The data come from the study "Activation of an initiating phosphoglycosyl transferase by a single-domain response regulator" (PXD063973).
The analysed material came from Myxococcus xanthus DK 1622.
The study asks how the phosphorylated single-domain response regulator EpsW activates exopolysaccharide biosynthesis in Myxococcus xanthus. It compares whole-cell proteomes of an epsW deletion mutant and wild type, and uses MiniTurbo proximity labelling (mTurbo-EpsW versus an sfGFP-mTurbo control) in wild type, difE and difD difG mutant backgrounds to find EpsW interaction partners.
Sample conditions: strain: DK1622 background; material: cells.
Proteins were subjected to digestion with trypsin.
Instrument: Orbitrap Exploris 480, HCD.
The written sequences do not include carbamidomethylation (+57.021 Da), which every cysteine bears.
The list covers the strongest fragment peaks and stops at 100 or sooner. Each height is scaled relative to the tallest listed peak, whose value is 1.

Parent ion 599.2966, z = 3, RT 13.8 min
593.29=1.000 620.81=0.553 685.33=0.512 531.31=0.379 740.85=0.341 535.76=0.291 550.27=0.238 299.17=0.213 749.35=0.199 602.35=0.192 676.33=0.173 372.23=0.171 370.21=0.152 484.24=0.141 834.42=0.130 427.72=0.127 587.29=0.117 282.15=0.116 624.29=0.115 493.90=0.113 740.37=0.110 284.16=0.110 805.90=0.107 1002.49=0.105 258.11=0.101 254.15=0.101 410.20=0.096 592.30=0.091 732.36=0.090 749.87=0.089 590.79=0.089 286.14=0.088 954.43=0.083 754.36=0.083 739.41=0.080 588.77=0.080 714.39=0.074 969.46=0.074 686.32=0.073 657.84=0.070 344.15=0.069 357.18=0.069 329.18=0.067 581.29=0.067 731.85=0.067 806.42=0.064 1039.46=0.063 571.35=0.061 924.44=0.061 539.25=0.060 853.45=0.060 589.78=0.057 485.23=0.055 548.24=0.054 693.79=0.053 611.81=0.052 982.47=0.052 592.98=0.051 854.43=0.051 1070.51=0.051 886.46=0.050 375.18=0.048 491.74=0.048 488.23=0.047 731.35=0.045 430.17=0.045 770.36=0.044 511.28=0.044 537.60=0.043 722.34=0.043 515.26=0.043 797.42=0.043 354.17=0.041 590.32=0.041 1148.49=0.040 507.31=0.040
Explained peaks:
593.29	parent-H2O^3
620.81	y11^2
685.33	y12^2
531.31	y4
740.85	y13-NH3^2
535.76	y9^2
299.17	b3
749.35	y13^2
602.35	y5
676.33	y12-H2O^2
370.21	y6^2
834.42	y15^2
427.72	y7^2
282.15	b3-NH3
624.29	b12-H2O^2
805.90	y14^2
258.11	internal QE
410.20	b4-NH3
592.30	y10^2
739.41	y6
588.77	b11-H2O^2
969.46	y8
1039.46	b10-H2O
924.44	b9-H2O
539.25	b5-NH3
485.23	y8^2
611.81	y11-H2O^2
854.43	y7
1070.51	y9
537.60	y14^3
Interpretation: QGLQEGITDDHAPMKR
Probability: 99%
Mods: none
Theoretical neutral mass: 1794.8683 Da
Precursor error: -0.2 ppm
Cleavages seen: 12 of 15
Protein: Restriction/modification enzyme (MXAN_1808, Q1DBB9)
Organism: Myxococcus xanthus
Measured neutral mass: 1794.868 Da
Residues the ladder does not order: P13-R16